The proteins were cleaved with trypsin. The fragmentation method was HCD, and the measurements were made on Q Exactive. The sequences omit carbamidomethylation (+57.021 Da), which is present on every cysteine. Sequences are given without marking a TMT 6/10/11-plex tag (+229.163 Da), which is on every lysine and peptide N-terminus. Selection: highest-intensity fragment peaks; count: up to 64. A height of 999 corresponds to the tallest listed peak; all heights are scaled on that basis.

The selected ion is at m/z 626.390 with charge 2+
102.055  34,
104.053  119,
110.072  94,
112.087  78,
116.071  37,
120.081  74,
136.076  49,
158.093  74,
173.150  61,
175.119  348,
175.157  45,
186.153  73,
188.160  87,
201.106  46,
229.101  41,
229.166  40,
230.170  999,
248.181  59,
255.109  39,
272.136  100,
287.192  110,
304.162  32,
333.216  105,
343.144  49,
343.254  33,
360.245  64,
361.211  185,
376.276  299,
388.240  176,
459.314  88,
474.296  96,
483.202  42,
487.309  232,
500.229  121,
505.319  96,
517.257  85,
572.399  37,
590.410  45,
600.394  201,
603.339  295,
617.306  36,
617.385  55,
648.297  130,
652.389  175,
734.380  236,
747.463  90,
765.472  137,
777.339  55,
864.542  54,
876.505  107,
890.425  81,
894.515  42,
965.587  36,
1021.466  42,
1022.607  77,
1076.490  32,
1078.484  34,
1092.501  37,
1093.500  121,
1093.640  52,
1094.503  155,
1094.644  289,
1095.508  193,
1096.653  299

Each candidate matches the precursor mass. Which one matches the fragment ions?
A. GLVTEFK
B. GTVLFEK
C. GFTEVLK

B, which is GTVLFEK.

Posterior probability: 0.99
Fragment assignments:
* 376.276 = y1
* 505.319 = y2
* 652.389 = y3
* 765.472 = y4
* 864.542 = y5
* 965.587 = y6
* 287.192 = b1
* 388.240 = b2
* 487.309 = b3
* 600.394 = b4
* 747.463 = b5
* 876.505 = b6
* 474.296 = y6-H2O^2
* 360.245 = a2
* 459.314 = a3
* 572.399 = a4
* 617.385 = precursor-H2O^2
* 102.055 = imm(E)
* 120.081 = imm(F)
* 230.170 = intact tag
Looks chimeric with: MIEMPMNR/2 at m/z 625.82, with y1 175.119, y4 517.257, b3 603.339, y5 648.297, b4 734.380, y6 777.339, y7 890.425